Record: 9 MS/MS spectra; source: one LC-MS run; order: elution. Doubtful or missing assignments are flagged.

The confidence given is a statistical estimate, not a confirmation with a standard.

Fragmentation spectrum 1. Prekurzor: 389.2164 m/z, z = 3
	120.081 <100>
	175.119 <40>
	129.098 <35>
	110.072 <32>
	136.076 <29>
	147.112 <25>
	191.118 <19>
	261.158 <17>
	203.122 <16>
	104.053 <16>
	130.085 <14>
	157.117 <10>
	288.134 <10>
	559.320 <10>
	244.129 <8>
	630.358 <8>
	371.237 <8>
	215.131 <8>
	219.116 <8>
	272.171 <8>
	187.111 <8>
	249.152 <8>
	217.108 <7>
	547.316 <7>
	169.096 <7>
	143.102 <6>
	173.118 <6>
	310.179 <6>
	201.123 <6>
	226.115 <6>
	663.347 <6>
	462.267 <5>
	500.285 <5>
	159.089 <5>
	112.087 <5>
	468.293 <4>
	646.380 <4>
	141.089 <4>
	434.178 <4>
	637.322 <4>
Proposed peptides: no peptide assigned

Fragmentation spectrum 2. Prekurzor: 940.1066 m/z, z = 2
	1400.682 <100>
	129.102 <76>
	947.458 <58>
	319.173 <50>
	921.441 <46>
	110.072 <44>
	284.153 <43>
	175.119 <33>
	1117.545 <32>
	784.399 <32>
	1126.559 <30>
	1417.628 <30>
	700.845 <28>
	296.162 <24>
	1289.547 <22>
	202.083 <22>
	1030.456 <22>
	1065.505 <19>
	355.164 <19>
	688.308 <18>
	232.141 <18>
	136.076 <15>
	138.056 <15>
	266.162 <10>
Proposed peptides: unknown

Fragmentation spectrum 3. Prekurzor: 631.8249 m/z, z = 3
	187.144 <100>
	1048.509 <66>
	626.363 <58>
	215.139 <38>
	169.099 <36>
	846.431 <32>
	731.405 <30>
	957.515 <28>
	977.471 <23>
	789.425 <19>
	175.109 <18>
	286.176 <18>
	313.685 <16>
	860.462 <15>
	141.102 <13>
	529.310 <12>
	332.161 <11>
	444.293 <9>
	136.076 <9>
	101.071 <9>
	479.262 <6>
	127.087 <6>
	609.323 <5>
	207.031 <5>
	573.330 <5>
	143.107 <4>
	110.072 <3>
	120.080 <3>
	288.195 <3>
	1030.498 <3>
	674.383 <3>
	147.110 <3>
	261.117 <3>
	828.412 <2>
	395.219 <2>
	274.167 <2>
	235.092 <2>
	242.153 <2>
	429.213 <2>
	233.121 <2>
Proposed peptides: unknown

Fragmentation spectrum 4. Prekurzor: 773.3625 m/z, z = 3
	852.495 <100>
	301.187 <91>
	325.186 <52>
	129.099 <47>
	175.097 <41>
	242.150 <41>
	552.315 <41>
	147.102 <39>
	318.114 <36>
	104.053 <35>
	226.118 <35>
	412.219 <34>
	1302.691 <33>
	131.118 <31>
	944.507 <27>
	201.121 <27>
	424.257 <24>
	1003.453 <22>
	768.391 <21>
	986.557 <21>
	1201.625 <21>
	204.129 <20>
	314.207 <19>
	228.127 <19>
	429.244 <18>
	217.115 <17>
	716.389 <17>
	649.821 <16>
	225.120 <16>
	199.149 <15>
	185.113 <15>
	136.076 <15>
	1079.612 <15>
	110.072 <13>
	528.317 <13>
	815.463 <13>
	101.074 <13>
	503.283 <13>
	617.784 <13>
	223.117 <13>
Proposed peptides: no reliable match
Some peaks fit a peptide that may have been co-isolated: MADC(+45.99)GGLPQVVQPGK [z=2] - 301.187 y3, 318.114 b3, 429.244 y4, 528.317 y5, 852.495 y8

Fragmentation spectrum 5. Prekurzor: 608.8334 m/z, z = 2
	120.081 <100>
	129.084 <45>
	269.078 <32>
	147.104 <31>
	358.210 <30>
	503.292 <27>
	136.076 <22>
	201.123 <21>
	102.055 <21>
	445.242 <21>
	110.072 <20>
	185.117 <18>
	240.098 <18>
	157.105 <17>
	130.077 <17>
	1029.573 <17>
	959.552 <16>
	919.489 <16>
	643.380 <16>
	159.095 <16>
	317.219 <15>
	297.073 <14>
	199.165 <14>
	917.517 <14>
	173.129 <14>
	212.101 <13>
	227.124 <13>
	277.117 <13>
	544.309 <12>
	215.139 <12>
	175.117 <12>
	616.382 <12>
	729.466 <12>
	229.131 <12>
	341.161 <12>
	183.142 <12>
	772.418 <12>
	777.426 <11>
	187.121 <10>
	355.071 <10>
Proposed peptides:
1. EQTELIWGIK (prob. 90%)
Chemical formula: C56H89N13O17 | Explained intensity: 19%
Annotation: 102.055 a1, 159.095 Imm-W, 240.098 b2-H2O, 317.219 y3, 503.292 y4, 544.309 y9++, 616.382 y5, 729.466 y6, 959.552 y8
Probable co-eluting peptide: FC(+45.99)FEVVSPNK [z=2] - 297.073 b2, 358.210 y3, 445.242 y4, 643.380 y6, 772.418 y7, 919.489 y8

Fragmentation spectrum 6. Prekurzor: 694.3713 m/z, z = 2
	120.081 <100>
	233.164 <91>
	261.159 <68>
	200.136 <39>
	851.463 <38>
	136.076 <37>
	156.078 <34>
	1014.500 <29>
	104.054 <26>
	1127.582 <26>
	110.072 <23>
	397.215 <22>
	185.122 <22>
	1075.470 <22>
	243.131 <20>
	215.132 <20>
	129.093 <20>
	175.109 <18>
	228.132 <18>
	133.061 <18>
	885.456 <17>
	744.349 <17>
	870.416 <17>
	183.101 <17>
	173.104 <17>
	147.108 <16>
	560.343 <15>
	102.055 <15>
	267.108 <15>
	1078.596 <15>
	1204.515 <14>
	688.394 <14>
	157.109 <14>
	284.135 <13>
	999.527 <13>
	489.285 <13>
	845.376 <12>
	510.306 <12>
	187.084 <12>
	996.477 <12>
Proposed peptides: no confident match

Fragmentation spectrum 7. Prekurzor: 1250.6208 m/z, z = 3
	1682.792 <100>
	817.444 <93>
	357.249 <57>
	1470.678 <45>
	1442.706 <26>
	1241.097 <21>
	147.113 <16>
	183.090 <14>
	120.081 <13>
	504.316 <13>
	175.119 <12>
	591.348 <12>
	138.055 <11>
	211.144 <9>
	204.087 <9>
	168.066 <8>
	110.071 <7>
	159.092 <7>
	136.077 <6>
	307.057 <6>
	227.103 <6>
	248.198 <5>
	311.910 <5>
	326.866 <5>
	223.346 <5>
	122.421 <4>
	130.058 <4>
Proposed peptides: no peptide assigned

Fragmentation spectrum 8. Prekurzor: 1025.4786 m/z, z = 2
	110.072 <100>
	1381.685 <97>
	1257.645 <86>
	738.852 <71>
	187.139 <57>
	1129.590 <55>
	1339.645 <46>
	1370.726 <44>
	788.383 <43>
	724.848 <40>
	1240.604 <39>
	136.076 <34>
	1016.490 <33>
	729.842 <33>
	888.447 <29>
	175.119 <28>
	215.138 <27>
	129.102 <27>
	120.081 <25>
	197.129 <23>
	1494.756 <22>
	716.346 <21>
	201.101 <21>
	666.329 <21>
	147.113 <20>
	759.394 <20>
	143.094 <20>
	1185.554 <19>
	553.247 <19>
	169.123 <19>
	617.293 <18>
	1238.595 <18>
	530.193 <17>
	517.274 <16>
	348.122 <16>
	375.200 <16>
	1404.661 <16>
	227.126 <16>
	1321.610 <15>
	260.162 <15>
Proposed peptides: none found

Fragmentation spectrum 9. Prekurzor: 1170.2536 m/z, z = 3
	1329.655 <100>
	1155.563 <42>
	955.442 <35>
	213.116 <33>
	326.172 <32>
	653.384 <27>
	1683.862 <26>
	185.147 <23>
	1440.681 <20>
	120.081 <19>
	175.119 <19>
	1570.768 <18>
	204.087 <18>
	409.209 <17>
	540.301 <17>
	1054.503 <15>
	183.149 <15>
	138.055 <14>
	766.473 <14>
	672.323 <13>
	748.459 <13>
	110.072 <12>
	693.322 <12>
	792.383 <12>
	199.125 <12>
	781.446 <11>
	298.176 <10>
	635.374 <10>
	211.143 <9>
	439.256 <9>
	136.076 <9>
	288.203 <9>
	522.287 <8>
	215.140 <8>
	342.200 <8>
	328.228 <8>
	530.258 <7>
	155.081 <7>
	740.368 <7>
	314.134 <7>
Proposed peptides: none found

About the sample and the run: The sample is from Gallus gallus. Conditions of this sample: strain: specific-pathogen-free White Leghorn; material: spleen; time: 4 days post-infection. Enzyme: trypsin. Note that the instrument was Q Exactive.